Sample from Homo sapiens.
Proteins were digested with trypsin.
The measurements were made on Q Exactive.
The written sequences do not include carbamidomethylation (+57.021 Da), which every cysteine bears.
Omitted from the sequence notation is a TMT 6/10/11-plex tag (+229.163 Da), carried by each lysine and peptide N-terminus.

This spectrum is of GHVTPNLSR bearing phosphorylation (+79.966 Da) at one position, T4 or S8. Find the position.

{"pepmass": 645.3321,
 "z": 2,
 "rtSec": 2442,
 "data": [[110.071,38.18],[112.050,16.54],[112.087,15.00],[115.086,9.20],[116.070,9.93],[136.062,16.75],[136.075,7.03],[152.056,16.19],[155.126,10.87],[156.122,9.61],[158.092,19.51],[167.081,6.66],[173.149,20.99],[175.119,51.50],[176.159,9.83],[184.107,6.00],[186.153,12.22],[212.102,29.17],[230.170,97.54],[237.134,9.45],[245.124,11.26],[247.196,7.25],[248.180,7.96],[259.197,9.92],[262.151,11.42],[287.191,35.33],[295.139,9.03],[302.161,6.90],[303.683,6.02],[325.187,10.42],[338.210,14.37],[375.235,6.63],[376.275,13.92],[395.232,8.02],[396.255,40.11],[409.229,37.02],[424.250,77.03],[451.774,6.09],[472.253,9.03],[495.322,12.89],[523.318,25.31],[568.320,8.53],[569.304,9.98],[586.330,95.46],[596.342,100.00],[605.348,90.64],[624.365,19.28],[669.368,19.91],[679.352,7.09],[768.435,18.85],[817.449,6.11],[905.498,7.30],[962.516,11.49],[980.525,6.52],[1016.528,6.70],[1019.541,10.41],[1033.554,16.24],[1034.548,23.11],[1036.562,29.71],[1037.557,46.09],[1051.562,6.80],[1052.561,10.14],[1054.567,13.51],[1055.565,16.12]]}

T4 carries the modification: GHVT(ph)PNLSR. The assignment to T4 agrees with y2 at 262.151, y3 at 375.235 and y5 at 586.330, while the assignment to S8 does not.

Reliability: confident, 99%
Interpreted peaks: 596.342 prec-H3PO4²⁺, 230.170 cleaved tag, 586.330 y5, 424.250 b2, 175.119 y1, 396.255 a2, 110.071 immonium H, 409.229 b6-H3PO4²⁺, 287.191 b1, 212.102 int(PN), 523.318 b3, 669.368 y6-H3PO4, 158.092 y1-NH3, 768.435 y7-H3PO4, 112.087 immonium R-NH3, 495.322 a3, 262.151 y2, 245.124 y2-NH3, 325.187 int(PNL), 569.304 y5-NH3, 259.197 a1, 237.134 int(HV), 472.253 y4-NH3, 568.320 y5-H2O, 905.498 y8-H3PO4, 375.235 y3, 817.449 b6-H3PO4, 303.683 b4-H3PO4²⁺, 184.107 int(PN-CO)